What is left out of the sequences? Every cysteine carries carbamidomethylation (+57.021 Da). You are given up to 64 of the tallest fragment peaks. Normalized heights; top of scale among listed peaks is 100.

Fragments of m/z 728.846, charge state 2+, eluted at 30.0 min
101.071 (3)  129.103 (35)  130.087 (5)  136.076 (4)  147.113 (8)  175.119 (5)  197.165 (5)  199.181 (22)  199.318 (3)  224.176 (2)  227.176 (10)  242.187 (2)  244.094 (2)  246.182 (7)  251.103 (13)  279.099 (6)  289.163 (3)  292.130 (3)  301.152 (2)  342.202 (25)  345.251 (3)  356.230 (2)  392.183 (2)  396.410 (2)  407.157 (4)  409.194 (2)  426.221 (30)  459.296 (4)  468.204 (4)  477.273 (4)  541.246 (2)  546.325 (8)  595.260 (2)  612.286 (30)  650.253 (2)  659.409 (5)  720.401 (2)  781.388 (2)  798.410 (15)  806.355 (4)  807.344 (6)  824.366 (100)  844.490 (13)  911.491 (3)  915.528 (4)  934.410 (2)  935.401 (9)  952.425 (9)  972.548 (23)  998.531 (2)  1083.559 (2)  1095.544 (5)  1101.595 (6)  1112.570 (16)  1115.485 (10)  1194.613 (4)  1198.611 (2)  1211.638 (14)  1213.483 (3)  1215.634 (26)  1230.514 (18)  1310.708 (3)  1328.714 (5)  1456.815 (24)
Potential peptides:
#1 LIDYQPDADHNR (0.99)
Explained intensity: 55%
Cleavages seen: 9 of 11
Source protein: glutamate formimidoyltransferase (ftcD, A0A0B7GVZ6)
Location: 34-45
Residues whose order the peaks leave open: P6-D7
Ions assigned: 175.119 is y1 +R | 289.163 is y2 +N | 426.221 is y3 +H | 541.246 is y4 +D | 612.286 is y5 +A | 824.366 is y7 +PD | 952.425 is y8 +Q | 1115.485 is y9 +Y | 1230.514 is y10 +D | 227.176 is b2 +LI | 342.202 is b3 +D | 409.194 is y3-NH3 | 595.260 is y5-NH3 | 806.355 is y7-H2O | 807.344 is y7-NH3 | 934.410 is y8-H2O | 935.401 is y8-NH3 | 468.204 is y8-NH3²⁺ | 1213.483 is y10-NH3 | 199.181 is a2 | 251.103 is internal DY-CO | 279.099 is internal DY | 292.130 is internal YQ | 392.183 is internal IDY | 407.157 is internal DYQ | 650.253 is internal PDADHN | 101.071 is imm(Q) | 136.076 is imm(Y)
Looks chimeric with: KINEGAGQISNVVK (2+, m/z 728.91): 147.113 is y1 | 242.187 is b2 | 246.182 is y2 | 345.251 is y3 | 356.230 is b3 | 459.296 is y4 | 546.325 is y5 | 659.409 is y6 | 798.410 is b8 | 844.490 is y8 | 911.491 is b9 | 915.528 is y9 | 972.548 is y10 | 998.531 is b10 | 1101.595 is y11 | 1112.570 is b11 | 1211.638 is b12 | 1215.634 is y12 | 1310.708 is b13 | 1328.714 is y13

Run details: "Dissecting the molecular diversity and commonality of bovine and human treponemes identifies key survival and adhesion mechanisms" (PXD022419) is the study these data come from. Conditions of this sample: organism: Treponema phagedenis; material: cell pellet. Proteolysis was carried out with trypsin. Acquisition instrument: Q Exactive.